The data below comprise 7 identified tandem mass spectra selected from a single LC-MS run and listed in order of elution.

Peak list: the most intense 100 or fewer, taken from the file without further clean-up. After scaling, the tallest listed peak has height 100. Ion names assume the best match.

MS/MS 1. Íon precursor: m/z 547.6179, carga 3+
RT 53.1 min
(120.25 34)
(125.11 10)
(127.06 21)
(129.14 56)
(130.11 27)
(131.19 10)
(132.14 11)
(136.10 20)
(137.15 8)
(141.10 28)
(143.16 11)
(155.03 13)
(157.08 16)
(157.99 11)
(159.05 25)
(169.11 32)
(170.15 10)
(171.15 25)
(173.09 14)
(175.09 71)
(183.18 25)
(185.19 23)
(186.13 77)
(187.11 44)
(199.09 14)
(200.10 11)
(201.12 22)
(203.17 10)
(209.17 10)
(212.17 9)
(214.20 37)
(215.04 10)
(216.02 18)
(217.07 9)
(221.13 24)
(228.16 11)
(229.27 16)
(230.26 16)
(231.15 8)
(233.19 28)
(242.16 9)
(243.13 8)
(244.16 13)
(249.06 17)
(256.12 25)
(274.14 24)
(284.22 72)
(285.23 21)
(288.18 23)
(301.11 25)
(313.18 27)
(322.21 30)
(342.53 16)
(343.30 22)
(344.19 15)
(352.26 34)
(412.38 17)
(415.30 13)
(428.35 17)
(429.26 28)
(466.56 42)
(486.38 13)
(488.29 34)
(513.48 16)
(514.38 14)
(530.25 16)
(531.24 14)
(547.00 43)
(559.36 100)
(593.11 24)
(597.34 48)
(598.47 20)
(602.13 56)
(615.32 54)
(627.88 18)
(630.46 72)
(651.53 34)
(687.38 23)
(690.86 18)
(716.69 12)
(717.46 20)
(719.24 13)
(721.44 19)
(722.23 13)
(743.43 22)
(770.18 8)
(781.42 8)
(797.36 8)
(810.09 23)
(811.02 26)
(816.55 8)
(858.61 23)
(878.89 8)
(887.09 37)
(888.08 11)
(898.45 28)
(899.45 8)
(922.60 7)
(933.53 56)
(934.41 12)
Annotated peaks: 136.10 = immonium Y | 175.09 = y1 | 288.18 = y2 | 301.11 = b2 | 429.26 = b3 | 488.29 = y4 | 559.36 = y5 | 597.34 = b5-H2O | 598.47 = b5-H2O isotope | 615.32 = b5 | 630.46 = y6 | 743.43 = y7 | 898.45 = b8 | 899.45 = b8 isotope
Candidate: YHQSVPADLAAEALR - 99%

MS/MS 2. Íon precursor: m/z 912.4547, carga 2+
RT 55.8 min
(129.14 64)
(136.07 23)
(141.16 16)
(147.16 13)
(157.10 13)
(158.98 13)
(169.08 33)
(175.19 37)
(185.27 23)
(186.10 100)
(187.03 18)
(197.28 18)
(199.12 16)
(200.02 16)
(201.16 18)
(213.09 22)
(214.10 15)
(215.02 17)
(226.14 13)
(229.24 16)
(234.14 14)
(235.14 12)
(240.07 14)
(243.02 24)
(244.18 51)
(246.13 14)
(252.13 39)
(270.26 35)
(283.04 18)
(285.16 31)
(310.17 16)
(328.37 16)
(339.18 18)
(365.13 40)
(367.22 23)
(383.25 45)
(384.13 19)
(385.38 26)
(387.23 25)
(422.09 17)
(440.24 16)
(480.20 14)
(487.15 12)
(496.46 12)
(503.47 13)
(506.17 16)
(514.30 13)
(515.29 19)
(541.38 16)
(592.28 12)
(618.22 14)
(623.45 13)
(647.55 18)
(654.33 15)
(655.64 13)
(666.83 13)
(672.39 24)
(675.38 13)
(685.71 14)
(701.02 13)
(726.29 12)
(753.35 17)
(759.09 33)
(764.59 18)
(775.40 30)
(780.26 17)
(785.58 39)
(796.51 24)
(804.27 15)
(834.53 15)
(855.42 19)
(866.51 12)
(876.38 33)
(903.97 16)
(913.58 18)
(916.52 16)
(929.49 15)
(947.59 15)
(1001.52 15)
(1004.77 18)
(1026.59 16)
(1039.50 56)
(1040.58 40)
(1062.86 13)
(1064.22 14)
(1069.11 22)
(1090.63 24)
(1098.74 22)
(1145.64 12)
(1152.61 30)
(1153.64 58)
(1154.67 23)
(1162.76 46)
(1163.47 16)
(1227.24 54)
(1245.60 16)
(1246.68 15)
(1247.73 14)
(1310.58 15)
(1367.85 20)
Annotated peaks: 129.14 = y1-H2O | 136.07 = immonium Y | 147.16 = y1 or a2 | 157.10 = b2-H2O | 175.19 = b2 | 226.14 = y2-H2O | 244.18 = y2 | 387.23 = b4 | 440.24 = b5-H2O | 541.38 = b6-H2O | 654.33 = b7-H2O | 672.39 = b7 | 775.40 = y8 | 785.58 = b8 | 876.38 = y9 | 1039.50 = y10 | 1040.58 = y10 isotope | 1152.61 = y11
Candidate: SSDPATLIYTSGTTGQPK - 90%

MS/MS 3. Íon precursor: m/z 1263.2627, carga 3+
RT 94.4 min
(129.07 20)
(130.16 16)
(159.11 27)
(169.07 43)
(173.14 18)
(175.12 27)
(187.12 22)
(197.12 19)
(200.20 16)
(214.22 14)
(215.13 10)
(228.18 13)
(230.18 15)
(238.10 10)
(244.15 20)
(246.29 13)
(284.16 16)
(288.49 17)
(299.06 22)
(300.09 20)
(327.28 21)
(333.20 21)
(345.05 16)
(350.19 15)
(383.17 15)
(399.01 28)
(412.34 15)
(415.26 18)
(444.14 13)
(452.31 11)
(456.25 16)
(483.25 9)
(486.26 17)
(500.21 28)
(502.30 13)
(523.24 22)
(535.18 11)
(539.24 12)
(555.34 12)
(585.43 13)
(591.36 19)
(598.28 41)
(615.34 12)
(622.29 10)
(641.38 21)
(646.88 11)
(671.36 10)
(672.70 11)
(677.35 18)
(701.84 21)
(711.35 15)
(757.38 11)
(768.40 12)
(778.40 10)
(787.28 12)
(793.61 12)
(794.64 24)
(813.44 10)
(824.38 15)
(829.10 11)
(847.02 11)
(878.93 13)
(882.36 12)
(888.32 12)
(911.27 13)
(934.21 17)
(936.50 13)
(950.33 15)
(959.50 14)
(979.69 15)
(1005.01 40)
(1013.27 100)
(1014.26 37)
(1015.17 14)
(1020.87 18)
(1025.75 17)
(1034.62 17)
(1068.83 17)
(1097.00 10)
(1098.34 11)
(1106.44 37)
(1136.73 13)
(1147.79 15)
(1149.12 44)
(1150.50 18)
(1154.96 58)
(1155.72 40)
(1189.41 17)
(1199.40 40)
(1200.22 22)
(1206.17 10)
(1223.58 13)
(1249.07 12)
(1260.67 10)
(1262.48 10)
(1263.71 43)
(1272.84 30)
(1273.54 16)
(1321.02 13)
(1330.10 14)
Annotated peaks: 159.11 = immonium W | 169.07 = b2-H2O | 175.12 = y1 | 187.12 = b2 | 244.15 = b3 | 333.20 = y3 | 345.05 = b4 | 523.24 = b6-H2O | 598.28 = y5 | 711.35 = y6 | 824.38 = y7 | 882.36 = b17++ | 959.50 = b19++ | 1013.27 = y18++ | 1106.44 = y20++ | 1199.40 = y21++ | 1272.84 = y22++
Candidate: ADGTPVSTDTGEIFWGEPGTNGQHAFYQLLHQGTR - 90%

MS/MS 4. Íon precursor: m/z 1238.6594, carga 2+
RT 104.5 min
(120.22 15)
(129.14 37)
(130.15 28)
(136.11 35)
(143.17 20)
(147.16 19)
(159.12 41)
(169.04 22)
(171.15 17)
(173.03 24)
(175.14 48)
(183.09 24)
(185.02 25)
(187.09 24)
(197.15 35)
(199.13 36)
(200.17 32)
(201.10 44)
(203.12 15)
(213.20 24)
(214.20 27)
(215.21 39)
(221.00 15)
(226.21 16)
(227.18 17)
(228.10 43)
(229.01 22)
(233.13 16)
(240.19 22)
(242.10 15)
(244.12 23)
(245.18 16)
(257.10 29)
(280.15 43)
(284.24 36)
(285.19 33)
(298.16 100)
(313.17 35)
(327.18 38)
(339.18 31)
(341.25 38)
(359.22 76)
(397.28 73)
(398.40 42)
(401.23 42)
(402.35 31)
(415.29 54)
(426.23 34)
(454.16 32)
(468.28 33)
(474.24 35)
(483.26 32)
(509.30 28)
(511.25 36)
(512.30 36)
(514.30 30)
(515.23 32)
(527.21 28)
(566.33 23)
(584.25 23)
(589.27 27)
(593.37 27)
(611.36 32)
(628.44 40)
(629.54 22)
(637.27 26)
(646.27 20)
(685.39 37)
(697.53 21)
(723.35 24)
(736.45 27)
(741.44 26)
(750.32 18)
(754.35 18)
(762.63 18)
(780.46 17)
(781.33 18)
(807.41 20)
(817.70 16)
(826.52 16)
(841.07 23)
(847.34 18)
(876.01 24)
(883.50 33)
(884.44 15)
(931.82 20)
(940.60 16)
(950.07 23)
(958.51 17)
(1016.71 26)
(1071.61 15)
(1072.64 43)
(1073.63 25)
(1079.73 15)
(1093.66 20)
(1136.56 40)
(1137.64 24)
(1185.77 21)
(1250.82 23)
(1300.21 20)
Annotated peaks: 136.11 = immonium Y | 175.14 = y1 | 187.09 = a2 | 197.15 = b2-H2O | 215.21 = b2 | 298.16 = b3-H2O | 341.25 = y3-H2O | 359.22 = y3 | 397.28 = b4-H2O | 415.29 = b4 | 474.24 = y4 | 514.30 = b5 | 611.36 = b6-NH3 | 628.44 = b6 | 637.27 = y5 | 736.45 = y6 | 741.44 = b7 | 780.46 = b8-H2O | 883.50 = y7 | 884.44 = y7 isotope | 940.60 = a10 | 1079.73 = y9 | 1136.56 = y10 | 1137.64 = y10 isotope
Candidate: ITTVVNIGIGGSDLGPVM(ox)VYDALR - 99%

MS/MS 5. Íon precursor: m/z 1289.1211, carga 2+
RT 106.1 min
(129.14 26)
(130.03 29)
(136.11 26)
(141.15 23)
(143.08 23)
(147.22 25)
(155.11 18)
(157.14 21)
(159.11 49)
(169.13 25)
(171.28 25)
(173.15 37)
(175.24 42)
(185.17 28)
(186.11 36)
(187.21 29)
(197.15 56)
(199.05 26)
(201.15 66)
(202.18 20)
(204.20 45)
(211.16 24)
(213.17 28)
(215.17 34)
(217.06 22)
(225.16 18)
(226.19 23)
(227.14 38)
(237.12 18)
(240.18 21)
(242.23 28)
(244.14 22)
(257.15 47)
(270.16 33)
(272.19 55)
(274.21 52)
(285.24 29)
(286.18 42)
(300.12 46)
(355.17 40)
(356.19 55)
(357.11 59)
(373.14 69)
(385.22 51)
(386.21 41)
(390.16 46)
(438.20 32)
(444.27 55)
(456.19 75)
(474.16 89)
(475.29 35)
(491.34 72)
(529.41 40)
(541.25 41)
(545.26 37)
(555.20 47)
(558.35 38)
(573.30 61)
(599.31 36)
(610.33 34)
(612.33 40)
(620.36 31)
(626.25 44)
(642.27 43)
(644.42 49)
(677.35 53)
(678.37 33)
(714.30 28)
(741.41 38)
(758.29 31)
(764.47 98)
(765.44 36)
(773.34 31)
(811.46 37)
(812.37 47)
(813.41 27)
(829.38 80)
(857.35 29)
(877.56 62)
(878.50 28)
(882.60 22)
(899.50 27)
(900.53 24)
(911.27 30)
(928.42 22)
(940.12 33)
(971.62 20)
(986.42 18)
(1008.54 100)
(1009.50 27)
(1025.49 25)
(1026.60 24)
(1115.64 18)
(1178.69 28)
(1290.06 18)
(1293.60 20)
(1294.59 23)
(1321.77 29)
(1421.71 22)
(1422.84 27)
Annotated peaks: 129.14 = y1-H2O | 147.22 = y1 | 173.15 = a2 | 201.15 = b2 | 204.20 = y2 | 244.14 = a3 | 272.19 = b3 | 285.24 = y3-H2O | 390.16 = y4 | 456.19 = b5-H2O | 474.16 = b5 | 475.29 = b5 isotope | 491.34 = y5 | 573.30 = b6 | 620.36 = y6 | 644.42 = b7 | 677.35 = y7 | 758.29 = b8 | 764.47 = y8 | 765.44 = y8 isotope | 812.37 = b9-NH3 | 813.41 = b9-NH3 isotope | 829.38 = b9 | 877.56 = y9 | 878.50 = y9 isotope | 928.42 = b10 | 1008.54 = y10 | 1009.50 = y10 isotope | 1178.69 = y12 | 1293.60 = y13 | 1421.71 = y15
Candidate: AEASDVANAVLDGADAVMLSGETSVGK - 99%

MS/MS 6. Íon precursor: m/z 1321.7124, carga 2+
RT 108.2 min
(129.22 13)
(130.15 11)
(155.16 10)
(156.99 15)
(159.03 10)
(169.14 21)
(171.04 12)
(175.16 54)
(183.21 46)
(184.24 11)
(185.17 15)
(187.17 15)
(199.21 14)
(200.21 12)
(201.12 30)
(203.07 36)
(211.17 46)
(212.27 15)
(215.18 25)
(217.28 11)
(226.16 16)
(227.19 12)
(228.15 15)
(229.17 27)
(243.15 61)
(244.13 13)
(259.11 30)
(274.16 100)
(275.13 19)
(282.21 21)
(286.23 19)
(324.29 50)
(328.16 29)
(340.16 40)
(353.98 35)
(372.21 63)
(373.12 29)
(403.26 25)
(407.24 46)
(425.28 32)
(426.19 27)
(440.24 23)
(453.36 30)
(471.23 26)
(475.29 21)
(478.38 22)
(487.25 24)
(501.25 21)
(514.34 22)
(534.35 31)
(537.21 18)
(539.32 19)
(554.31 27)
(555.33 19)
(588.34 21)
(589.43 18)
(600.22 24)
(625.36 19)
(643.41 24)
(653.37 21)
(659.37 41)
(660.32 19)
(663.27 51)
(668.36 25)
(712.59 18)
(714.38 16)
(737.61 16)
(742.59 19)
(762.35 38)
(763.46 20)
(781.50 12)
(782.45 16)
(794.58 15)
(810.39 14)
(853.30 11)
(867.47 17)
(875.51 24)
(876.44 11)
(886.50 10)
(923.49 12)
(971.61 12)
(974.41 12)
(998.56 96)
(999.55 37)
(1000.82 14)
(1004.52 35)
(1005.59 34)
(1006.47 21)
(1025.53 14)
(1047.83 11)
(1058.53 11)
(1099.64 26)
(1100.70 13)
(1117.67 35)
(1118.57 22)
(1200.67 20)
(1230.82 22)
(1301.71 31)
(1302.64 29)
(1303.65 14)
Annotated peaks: 201.12 = y2-NH3 | 215.18 = a2 | 243.15 = b2 | 372.21 = b3 | 471.23 = b4 | 475.29 = y4 | 588.34 = y5 | 600.22 = b5 | 659.37 = y6 | 660.32 = y6 isotope | 782.45 = a7 | 810.39 = b7 | 923.49 = b8 | 998.56 = y9 | 999.55 = y9 isotope | 1099.64 = y10 | 1100.70 = y10 isotope | 1200.67 = y11 | 1301.71 = y12 | 1302.64 = y12 isotope
Candidate: LEEVEPLLTAFVTTTPELALEQAK - 99%

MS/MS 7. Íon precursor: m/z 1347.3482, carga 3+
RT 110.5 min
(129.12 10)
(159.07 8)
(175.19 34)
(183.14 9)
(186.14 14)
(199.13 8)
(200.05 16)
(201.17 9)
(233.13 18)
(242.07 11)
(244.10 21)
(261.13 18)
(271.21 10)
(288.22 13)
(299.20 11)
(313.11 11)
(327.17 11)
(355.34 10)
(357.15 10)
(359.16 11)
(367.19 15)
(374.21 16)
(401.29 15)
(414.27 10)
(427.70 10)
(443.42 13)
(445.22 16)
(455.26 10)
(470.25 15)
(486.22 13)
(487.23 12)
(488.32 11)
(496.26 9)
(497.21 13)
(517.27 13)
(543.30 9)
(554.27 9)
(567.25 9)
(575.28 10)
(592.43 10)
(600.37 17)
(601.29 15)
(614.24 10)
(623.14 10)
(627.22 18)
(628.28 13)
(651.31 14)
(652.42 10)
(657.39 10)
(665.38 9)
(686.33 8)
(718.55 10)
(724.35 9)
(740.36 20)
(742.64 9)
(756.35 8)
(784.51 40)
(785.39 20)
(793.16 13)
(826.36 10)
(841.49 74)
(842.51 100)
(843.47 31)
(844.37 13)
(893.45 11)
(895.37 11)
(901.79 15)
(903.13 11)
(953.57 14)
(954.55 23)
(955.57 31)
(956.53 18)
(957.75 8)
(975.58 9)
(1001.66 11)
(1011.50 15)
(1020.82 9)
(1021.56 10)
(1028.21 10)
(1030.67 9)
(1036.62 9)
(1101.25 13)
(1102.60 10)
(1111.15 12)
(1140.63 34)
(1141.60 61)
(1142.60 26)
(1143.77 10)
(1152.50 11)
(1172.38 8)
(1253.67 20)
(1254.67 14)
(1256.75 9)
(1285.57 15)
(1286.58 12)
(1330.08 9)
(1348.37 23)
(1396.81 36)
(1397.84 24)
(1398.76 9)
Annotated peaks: 159.07 = immonium W | 175.19 = y1 | 199.13 = b3-NH3 | 271.21 = y2-NH3 | 288.22 = y2 | 313.11 = b4-NH3 | 401.29 = b5 | 496.26 = b6-H2O | 497.21 = b6-NH3 | 600.37 = y5 | 651.31 = b7 | 784.51 = y7 | 785.39 = y7 isotope | 841.49 = y8 | 954.55 = y9 | 1001.66 = b20-H2O++ | 1140.63 = y10 | 1253.67 = y11 | 1254.67 = y11 isotope | 1285.57 = b13 | 1286.58 = b13 isotope
Candidate: SGANAIHPGYGFLSENADFAQAVIDAGLIWIGPSPQSIR - 90%

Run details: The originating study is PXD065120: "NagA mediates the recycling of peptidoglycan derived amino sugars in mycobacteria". Sample species: Mycolicibacterium smegmatis. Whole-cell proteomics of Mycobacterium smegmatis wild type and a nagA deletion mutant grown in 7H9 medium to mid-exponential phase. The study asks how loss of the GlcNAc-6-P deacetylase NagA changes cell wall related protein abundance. Peptides were produced with trypsin as the protease. Mass spectrometer used: Orbitrap Fusion. MS2 resolution: low (0.5 m/z tolerance).